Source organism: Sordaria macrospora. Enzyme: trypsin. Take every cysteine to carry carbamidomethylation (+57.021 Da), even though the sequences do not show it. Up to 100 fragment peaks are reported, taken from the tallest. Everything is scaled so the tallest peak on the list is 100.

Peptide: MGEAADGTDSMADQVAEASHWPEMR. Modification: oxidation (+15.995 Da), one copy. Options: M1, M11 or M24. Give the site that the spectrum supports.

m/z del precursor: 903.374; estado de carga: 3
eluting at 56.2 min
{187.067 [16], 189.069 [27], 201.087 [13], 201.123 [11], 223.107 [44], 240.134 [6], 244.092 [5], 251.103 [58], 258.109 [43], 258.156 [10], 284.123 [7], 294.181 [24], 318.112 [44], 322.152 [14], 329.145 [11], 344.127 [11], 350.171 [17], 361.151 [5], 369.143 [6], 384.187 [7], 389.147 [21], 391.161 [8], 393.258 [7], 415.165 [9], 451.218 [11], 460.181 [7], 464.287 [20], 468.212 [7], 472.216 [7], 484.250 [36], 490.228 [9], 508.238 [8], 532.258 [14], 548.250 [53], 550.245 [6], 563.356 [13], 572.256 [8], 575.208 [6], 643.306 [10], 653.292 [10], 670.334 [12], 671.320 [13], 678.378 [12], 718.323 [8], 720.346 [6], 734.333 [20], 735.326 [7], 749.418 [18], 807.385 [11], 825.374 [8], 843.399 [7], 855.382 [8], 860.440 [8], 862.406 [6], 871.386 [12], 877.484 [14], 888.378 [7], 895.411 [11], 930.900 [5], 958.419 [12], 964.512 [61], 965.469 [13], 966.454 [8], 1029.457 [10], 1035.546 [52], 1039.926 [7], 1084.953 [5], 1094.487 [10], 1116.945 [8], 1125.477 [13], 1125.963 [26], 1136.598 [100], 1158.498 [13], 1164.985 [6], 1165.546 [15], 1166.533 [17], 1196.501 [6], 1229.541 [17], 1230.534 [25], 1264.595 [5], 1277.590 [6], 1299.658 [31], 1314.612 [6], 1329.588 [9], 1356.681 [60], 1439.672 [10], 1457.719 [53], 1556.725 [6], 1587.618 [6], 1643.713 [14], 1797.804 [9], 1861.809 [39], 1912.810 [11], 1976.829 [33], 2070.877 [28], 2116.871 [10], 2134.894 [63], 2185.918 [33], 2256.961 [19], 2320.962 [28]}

y4 at 548.250, y5 at 734.333 and y10 at 1229.541: consistent with M24, not with M11. M24, not M1, is consistent with b2 at 189.069, b3 at 318.112 and y4 at 548.250. MGEAADGTDSMADQVAEASHWPEM[Oxidation]R, with M24 as the site.

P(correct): 0.99
Peak identities:
| m/z | ion |
|---|---|
| 189.069 | b2 |
| 258.156 | y2-64 |
| 318.112 | b3 |
| 322.152 | y2 |
| 361.151 | a4 |
| 389.147 | b4 |
| 460.181 | b5 |
| 484.250 | y4-64 |
| 548.250 | y4 |
| 575.208 | b6 |
| 670.334 | y5-64 |
| 734.333 | y5 |
| 807.385 | y6-64 |
| 871.386 | y6 |
| 930.900 | y16^2+ |
| 958.419 | y7 |
| 1029.457 | y8 |
| 1158.498 | y9 |
| 1229.541 | y10 |
| 1230.534 | y10 isotope |
| 2116.871 | y19-17 |
Probably co-isolated: SYVTGYTASQADVAVFK/2 at m/z 903.95, with b2 251.103, y2 294.181, b3 350.171, b4 451.218, y4 464.287, b5 508.238, y5 563.356, y6 678.378, y7 749.418, y9 964.512, y10 1035.546, y11 1136.598, y12 1299.658, y13 1356.681, y14 1457.719